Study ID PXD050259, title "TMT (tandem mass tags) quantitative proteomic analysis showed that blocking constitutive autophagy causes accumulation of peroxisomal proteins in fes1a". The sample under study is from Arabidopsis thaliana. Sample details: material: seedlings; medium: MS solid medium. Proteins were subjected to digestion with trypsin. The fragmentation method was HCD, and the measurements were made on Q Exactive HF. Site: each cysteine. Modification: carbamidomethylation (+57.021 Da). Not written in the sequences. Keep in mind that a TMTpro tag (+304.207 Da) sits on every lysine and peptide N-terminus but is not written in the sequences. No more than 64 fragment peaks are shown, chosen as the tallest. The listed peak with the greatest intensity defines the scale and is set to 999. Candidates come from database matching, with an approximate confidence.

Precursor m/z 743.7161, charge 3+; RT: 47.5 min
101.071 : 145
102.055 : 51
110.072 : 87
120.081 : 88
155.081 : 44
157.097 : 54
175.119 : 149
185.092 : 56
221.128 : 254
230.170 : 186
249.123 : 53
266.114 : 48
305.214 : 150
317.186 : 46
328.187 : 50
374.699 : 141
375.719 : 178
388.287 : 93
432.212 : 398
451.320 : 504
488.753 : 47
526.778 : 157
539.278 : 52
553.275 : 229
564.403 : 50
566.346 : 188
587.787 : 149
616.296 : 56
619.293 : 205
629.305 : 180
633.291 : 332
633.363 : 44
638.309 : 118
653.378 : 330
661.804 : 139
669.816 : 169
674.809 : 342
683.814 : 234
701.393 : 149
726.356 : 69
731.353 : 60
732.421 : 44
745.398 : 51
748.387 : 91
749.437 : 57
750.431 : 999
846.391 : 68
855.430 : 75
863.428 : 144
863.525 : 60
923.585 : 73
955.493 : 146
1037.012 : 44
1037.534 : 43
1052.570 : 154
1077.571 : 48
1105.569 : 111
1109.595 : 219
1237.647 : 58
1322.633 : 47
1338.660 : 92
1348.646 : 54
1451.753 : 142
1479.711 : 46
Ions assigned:
102.055  immonium E
157.097  int. PS-28
185.092  int. PS
305.214  intact tag
317.186  b3^2
374.699  b4^2
375.719  y4^2
432.212  b5^2
451.320  y1
488.753  b6^2
553.275  b7^2
566.346  y2
633.291  b8^2
633.363  b3
653.378  y3
674.809  b9-18^2
683.814  b9^2
732.421  y4-18
748.387  b4
750.431  y4
846.391  b5-17
1479.711  b10
Putative peptide: RGDDDLECTLPSDK
Certainty: almost certain
Close rivals: none close
Formula: C80[13C]14H155N21[15N]4O34S
Calculated monoisotopic mass: 2228.1240 Da
Precursor error: +1.1 ppm
Share of listed intensity explained: 51%
Bond coverage: 11 of 13
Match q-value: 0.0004
Order taken from the database: R1-D3